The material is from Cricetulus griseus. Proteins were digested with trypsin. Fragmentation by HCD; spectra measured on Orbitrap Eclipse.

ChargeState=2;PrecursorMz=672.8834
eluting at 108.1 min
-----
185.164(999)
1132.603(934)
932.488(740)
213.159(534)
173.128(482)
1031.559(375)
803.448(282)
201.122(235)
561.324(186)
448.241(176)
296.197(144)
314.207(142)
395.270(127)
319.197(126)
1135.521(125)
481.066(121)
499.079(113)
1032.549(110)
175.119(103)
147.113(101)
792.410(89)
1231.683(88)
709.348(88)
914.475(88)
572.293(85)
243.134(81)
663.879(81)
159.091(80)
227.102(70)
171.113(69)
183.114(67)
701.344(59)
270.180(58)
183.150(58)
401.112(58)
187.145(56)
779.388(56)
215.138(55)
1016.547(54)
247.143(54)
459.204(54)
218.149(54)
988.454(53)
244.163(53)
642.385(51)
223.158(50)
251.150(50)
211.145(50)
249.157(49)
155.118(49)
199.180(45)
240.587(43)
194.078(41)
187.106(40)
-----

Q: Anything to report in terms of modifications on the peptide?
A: No, nothing to report.

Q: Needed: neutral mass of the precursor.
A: 1343.752 Da. Working: subtract the proton mass 1.00728 from the m/z, then multiply by 2.

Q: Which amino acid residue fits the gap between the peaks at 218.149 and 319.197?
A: Delta = 101.048; match: threonine (T) (residue mass 101.048).

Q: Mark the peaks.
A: 147.113 = y1+ +K, 218.149 = y2+ +A, 319.197 = y3+ +T, 448.241 = y4+ +E, 561.324 = y5+ +L, 803.448 = y7+ +EL, 932.488 = y8+ +E, 1031.559 = y9+ +V, 1132.603 = y10+ +T, 1231.683 = y11+ +V, 213.159 = b2+ +LV, 314.207 = b3+ +T, 201.122 = y2-NH3+, 914.475 = y8-H2O+, 296.197 = b3-H2O+, 395.270 = b4-H2O+, 185.164 = a2+, 663.879 = prec-H2O++, 215.138 = int. EL-CO, 243.134 = int. EL

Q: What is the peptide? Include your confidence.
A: LVTVEELLETAK
Confidence in the match: 99%

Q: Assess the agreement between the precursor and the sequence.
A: The error is -1.9 ppm relative to the theoretical m/z of 672.8847.

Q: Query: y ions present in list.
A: y1, y2, y3, y4, y5, y7, y8, y9, y10 and y11.